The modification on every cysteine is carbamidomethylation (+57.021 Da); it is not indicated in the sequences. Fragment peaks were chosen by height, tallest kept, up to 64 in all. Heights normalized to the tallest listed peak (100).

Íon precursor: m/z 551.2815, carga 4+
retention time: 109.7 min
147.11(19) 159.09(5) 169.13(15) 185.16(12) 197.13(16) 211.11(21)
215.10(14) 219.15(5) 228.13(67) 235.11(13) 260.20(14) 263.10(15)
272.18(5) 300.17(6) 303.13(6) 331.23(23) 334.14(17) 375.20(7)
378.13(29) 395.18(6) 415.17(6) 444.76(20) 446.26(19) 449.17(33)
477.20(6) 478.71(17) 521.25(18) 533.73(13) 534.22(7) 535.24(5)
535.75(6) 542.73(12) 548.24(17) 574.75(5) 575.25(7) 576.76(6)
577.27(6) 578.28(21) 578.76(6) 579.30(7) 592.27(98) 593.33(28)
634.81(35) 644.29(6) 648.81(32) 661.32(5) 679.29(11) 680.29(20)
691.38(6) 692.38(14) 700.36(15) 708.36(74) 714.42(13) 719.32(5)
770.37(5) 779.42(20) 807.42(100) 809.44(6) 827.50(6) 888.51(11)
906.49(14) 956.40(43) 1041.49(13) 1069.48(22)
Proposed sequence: VQFEAGHHYNIVVDFDALK, probability 99%
Calculated monoisotopic mass: 2201.0906 Da
Observed mass: 2201.097 Da
Annotation: {"y1": 147.11, "b2-NH3": 211.11, "internal VD": 215.10, "b2": 228.13, "internal DF-CO": 235.11, "y2": 260.20, "internal DF": 263.10, "y3": 331.23, "internal FDA": 334.14, "b3": 375.20, "internal DFD": 378.13, "b10(3+)": 395.18, "internal HYN": 415.17, "y4": 446.26, "internal DFDA": 449.17, "b9(2+)": 535.24, "b9(2+)+i": 535.75, "b10(2+)": 592.27, "y5": 593.33, "b11(2+)": 648.81, "y6": 708.36, "y7": 807.42, "y8": 906.49, "a9": 1041.49, "b9": 1069.48}

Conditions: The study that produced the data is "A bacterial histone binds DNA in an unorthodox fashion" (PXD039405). The sample: organism: Bdellovibrio bacteriovorus; material: cells; extract: whole cell extract; method: Q Exactive, HCD, 120 min gradient. The digestion used trypsin. The fragmentation method was HCD.